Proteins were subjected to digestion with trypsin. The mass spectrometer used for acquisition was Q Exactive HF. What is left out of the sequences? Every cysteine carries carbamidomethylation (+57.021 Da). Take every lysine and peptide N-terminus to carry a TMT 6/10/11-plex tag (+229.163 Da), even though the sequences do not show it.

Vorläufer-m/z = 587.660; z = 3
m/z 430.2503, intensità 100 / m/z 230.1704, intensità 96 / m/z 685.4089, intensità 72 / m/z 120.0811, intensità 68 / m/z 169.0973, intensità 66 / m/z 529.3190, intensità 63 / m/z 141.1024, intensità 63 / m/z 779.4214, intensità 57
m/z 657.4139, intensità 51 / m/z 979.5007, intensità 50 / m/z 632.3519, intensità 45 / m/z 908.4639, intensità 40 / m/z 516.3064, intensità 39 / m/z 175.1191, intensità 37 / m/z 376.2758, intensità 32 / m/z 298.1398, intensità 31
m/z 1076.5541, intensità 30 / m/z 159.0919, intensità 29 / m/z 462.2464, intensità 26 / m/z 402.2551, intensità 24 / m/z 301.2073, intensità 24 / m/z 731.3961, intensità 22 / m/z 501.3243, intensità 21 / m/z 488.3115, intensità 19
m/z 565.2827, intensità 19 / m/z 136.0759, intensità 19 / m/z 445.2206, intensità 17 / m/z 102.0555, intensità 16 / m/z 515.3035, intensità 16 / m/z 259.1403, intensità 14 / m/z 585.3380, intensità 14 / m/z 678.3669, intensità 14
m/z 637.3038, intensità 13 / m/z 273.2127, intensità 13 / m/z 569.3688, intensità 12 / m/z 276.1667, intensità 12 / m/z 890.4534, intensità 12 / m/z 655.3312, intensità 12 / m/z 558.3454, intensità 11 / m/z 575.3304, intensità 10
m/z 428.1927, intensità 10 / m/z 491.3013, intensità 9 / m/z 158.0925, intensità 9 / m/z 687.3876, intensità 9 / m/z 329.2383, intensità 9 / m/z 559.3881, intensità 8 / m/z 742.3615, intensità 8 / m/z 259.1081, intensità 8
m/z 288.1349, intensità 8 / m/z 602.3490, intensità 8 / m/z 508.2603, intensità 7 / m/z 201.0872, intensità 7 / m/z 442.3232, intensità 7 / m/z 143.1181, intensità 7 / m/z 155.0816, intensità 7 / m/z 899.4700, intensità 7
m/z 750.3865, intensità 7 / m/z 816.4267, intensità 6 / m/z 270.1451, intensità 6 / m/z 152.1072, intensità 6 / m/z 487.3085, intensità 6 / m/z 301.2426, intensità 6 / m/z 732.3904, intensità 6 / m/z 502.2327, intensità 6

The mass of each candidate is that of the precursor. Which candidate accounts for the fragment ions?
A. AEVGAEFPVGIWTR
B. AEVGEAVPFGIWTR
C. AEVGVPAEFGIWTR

C, that is, AEVGVPAEFGIWTR.

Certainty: 99%
Fragment annotation:
m/z 430.2503: b2
m/z 230.1704: whole tag
m/z 685.4089: b5
m/z 120.0811: imm(F)
m/z 169.0973: int(PA)
m/z 529.3190: b3
m/z 141.1024: int(PA-CO)
m/z 779.4214: y6
m/z 657.4139: a5
m/z 979.5007: y8
m/z 632.3519: y5
m/z 908.4639: y7
m/z 175.1191: y1
m/z 298.1398: int(PAE)
m/z 1076.5541: y9
m/z 159.0919: imm(W)
m/z 462.2464: y3
m/z 402.2551: a2
m/z 301.2073: b1
m/z 501.3243: a3
m/z 445.2206: y3-NH3
m/z 102.0555: imm(E)
m/z 259.1403: y2-NH3
m/z 273.2127: a1
m/z 276.1667: y2
m/z 890.4534: y7-H2O
m/z 575.3304: y4
m/z 158.0925: y1-NH3
m/z 288.1349: int(WT)
m/z 201.0872: int(AE)
m/z 502.2327: int(PAEFG)